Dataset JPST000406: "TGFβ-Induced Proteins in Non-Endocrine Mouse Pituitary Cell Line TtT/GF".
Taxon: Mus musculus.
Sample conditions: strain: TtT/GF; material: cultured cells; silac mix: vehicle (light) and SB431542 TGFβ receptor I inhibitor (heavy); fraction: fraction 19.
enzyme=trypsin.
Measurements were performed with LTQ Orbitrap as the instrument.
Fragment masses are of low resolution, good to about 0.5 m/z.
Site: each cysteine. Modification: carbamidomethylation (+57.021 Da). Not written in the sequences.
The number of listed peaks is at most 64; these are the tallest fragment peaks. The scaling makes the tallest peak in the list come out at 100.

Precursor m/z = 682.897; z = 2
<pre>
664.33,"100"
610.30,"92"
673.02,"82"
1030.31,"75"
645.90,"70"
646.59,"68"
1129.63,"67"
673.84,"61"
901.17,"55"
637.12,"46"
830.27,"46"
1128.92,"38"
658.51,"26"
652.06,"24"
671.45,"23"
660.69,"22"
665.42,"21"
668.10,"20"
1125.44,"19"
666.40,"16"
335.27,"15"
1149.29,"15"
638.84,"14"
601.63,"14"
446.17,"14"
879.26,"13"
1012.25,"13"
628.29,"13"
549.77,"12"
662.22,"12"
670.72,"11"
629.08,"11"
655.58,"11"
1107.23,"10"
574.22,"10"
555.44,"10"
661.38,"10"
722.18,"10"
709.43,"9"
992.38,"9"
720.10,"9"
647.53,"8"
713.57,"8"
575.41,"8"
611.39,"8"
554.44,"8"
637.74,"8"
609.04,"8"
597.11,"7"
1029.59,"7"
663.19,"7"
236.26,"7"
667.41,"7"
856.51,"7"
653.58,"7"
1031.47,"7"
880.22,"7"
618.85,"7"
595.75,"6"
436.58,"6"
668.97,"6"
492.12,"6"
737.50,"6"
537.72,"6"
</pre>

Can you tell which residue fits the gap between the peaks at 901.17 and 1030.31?
The two peaks differ by 129.14; this matches glutamate (E), residue mass 129.04.

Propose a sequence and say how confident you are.
TK[+6.0201]VEAFQTTISK[+6.0201], probability 99%

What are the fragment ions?
830.27 -> y7, 901.17 -> y8, 1030.31 -> y9, 1129.63 -> y10, 236.26 -> b2, 335.27 -> b3, 1012.25 -> b9, 1125.44 -> b10, 446.17 -> b4-H2O, 1031.47 -> y9 13C

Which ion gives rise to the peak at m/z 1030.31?
m/z 1030.31 is identified as y9, representing the last 9 residues (EAFQTTISK), charge 1+.